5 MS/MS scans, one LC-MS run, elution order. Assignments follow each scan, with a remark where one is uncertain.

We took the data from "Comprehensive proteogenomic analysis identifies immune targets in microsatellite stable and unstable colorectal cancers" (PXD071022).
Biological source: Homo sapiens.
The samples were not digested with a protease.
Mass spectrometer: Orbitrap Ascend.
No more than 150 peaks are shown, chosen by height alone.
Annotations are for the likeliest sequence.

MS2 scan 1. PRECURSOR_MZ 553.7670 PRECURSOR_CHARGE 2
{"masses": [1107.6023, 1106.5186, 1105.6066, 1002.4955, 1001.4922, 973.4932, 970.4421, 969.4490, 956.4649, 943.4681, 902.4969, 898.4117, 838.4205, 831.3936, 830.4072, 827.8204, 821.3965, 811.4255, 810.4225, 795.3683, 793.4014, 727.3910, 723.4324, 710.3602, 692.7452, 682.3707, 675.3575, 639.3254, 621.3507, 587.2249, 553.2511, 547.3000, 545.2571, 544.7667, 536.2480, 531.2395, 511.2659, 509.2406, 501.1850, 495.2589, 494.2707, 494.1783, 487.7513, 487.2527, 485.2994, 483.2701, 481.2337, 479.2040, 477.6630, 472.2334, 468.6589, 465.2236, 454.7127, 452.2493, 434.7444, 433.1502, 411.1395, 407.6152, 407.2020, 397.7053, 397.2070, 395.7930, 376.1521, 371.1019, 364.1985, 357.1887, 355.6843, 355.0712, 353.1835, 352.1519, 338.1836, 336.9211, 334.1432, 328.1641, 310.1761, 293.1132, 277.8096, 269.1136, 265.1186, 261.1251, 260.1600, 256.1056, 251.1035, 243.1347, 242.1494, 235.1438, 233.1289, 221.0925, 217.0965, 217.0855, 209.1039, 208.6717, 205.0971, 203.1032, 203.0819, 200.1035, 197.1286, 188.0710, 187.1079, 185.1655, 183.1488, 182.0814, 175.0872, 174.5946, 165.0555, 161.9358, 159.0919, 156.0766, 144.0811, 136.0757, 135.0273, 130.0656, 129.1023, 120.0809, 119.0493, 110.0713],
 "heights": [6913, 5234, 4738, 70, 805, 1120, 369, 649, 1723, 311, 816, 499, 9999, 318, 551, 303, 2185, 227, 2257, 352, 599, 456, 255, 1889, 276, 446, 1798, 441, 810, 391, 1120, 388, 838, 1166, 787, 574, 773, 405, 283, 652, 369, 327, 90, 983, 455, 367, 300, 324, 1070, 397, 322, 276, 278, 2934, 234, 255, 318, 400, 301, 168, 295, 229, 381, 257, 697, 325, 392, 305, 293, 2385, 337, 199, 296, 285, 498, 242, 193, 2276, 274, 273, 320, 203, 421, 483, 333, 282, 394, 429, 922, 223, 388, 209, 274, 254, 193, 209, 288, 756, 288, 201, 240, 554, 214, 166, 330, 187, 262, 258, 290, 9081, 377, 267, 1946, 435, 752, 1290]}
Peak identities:
mz,ion
838.4205,b7
136.0757,Imm-Y
269.1136,y2
810.4225,a7
821.3965,b7-NH3
710.3602,b6
675.3575,internal PIHQAQ
110.0713,Imm-H
544.7667,precursor-H2O++
973.4932,a8
545.2571,precursor-NH3++
1001.4922,b8
511.2659,b4
682.3707,a6
639.3254,b5
251.1035,y2-H2O
472.2334,y8++
233.1289,a2
355.6843,b6++
547.3000,internal PIHQA
483.2701,a4
943.4681,y8
328.1641,internal QAQ
465.2236,internal HQAQ
261.1251,b2
811.4255,a7 isotope
1002.4955,b8 isotope
Candidate: YPIHQAQYS
How sure: 0.95
Calculated monoisotopic mass: 1105.5193 Da | Explained intensity: 41% | Backbone bonds with an ion: 7 of 8 | Precursor neutral mass: 1105.519 Da

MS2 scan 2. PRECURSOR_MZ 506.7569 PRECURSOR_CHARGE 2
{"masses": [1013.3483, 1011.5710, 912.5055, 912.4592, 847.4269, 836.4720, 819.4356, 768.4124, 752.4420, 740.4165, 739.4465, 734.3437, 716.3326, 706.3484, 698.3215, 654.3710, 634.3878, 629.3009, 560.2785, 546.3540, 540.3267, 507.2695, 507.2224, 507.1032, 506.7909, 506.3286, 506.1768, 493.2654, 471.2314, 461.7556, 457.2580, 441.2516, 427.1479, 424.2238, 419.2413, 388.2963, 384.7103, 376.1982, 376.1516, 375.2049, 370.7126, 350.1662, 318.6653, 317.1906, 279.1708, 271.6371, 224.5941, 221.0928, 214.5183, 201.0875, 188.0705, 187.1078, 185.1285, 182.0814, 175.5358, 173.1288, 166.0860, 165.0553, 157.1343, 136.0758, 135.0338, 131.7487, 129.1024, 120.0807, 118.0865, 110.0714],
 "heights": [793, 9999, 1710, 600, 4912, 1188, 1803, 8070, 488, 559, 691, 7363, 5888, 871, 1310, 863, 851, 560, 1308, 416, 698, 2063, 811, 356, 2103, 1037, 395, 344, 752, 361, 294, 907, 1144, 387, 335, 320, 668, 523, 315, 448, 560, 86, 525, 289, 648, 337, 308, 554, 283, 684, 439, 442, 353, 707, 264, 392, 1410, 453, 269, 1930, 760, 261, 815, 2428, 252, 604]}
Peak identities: nothing assigned
Candidate: no confident match
Precursor neutral mass: 1011.499 Da

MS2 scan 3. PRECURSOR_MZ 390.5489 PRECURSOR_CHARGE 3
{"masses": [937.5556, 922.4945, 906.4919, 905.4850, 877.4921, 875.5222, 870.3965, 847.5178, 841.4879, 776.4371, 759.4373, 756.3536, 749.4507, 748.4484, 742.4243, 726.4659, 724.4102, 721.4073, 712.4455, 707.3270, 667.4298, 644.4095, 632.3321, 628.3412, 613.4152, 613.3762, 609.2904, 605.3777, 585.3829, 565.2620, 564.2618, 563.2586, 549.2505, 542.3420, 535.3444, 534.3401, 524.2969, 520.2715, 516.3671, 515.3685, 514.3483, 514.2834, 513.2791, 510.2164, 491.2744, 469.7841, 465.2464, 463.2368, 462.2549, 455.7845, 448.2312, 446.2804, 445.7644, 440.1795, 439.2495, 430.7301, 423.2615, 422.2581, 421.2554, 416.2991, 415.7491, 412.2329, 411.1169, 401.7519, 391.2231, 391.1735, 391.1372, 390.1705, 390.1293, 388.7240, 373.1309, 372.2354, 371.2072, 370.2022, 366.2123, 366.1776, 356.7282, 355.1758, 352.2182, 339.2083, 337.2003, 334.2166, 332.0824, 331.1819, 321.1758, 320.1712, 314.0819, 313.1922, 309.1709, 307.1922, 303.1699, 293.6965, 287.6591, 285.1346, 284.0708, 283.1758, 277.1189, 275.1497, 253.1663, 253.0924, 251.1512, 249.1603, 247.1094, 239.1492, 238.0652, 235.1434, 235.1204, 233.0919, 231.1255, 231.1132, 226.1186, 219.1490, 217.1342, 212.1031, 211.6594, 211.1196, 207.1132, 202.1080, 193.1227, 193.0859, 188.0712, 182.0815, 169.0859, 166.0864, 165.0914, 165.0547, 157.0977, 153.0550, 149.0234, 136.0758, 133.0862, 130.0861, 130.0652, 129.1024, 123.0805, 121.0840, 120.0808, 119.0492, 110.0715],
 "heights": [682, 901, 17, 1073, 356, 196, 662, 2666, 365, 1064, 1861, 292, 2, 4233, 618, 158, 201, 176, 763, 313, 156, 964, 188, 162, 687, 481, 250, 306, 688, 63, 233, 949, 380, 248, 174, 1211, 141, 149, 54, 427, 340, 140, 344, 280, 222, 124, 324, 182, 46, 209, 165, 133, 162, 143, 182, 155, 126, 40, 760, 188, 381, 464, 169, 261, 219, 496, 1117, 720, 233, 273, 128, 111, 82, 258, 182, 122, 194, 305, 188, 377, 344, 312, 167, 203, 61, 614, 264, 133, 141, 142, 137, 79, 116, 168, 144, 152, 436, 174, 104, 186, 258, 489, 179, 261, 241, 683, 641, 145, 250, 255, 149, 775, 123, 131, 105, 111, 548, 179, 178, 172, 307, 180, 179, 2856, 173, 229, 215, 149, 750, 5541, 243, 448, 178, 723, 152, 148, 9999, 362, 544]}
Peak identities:
mz,ion
120.0808,Imm-F
136.0758,Imm-Y
748.4484,a7
166.0864,y1
847.5178,a8
776.4371,b7
585.3829,a6
613.3762,b6
412.2329,b4-NH3
277.1189,y2-H2O
514.3483,a5
388.7240,b7++
542.3420,b5
875.5222,b8
121.0840,Imm-F isotope
307.1922,b6++
372.2354,b3
749.4507,a7 isotope
Candidate: RSKGIAYVEF
How sure: 0.70
Precursor neutral mass: 1168.625 Da
Further peaks fit a co-eluting peptide: RYQDAIRVF/3 at m/z 389.88, with b2 320.1712, y3 421.2554, b3 448.2312, y4 534.3401, b4 563.2586, y5 605.3777

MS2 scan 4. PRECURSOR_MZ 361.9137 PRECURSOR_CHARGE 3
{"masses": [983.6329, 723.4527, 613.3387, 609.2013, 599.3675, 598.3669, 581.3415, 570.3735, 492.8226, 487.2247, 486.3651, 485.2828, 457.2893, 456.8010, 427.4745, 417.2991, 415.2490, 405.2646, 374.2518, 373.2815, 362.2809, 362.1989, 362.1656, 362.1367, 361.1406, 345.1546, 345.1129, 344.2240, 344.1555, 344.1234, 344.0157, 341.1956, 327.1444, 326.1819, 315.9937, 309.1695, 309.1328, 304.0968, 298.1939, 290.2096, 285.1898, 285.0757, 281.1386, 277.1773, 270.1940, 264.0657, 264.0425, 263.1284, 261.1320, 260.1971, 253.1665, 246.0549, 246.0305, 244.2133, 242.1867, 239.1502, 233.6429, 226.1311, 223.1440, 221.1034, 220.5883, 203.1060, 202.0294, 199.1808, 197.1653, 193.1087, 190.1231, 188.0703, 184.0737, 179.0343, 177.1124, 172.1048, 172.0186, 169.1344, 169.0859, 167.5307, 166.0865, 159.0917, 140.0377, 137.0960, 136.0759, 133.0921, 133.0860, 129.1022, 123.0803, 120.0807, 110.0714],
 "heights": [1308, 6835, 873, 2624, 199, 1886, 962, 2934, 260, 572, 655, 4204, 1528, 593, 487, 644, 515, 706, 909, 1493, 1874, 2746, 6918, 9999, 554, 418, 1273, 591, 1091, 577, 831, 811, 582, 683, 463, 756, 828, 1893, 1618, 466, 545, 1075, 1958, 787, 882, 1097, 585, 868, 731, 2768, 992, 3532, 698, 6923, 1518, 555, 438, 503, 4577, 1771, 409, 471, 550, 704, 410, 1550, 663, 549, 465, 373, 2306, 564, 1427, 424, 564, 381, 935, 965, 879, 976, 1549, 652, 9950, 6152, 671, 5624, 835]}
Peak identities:
mz,ion
485.2828,b4
570.3735,a5
260.1971,y2
598.3669,b5
457.2893,a4
242.1867,y2-H2O
373.2815,y3
253.1665,b2-NH3
581.3415,b5-NH3
270.1940,b2
486.3651,y4
599.3675,b5 isotope
Candidate: LRSQLILKL
How sure: 0.85
Calculated monoisotopic mass: 1082.7176 Da | Explained intensity: 14% | Backbone bonds with an ion: 5 of 8 | Precursor neutral mass: 1082.719 Da

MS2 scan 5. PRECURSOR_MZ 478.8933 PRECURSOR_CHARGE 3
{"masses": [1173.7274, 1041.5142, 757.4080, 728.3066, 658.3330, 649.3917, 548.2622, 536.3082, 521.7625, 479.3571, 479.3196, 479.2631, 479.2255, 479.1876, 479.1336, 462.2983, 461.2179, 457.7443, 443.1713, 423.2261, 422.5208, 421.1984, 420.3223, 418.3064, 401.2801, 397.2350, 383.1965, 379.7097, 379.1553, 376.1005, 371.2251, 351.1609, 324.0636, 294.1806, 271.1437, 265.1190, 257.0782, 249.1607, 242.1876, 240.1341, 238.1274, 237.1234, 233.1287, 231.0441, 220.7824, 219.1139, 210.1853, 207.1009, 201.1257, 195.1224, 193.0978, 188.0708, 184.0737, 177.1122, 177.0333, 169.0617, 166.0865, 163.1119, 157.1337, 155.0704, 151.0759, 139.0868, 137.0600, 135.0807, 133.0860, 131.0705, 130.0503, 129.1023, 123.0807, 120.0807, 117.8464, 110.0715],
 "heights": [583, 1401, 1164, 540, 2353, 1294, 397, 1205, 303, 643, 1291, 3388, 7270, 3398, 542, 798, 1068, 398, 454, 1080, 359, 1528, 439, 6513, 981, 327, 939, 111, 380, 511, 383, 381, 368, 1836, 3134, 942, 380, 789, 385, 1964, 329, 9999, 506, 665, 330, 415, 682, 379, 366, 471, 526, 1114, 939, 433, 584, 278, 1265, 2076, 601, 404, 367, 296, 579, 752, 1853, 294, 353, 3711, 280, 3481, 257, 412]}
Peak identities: nothing assigned
Candidate: unknown
Precursor neutral mass: 1433.658 Da